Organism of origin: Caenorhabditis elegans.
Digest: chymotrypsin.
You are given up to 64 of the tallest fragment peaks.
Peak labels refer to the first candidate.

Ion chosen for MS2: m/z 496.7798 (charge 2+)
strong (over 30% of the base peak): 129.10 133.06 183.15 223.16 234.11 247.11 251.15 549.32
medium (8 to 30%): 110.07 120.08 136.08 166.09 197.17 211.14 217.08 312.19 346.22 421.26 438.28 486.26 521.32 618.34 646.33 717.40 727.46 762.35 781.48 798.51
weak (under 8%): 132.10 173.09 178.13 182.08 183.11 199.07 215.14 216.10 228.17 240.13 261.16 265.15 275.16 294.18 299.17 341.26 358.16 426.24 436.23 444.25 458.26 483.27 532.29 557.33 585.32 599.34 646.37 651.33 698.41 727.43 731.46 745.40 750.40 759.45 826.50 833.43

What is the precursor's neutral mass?
A neutral mass of 991.545 Da follows from (m/z − 1.00728) × 2.

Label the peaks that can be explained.
| m/z | ion |
|---|---|
| 549.32 | b5 |
| 234.11 | y2 |
| 223.16 | a2 |
| 251.15 | b2 |
| 133.06 | y1 |
| 183.15 | PI-CO internal |
| 217.08 | y2-NH3 |
| 346.22 | b3-H2O |
| 110.07 | imm. H |
| 312.19 | PIT internal |
| 521.32 | a5 |
| 421.26 | b4 |
| 211.14 | PI internal |
| 731.46 | a7 |
| 216.10 | y2-H2O |
| 759.45 | b7 |
| 646.37 | b6 |
| 426.24 | y4-H2O |
| 215.14 | IT internal |
| 275.16 | b5(2+) |
| 299.17 | LGQ internal |
| 294.18 | PIT-H2O internal |
| 532.29 | b5-NH3 |
| 444.25 | y4 |

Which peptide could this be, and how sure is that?
HILGQPITN
Match confidence: 99%

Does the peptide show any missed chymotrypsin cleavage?
Missed after L3; count 1.

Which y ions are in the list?
y1, y2 and y4.

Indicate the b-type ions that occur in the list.
b2, b4, b5, b6 and b7.

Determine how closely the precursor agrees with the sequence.
The computed m/z is 496.7798; the error is therefore 0.0 ppm.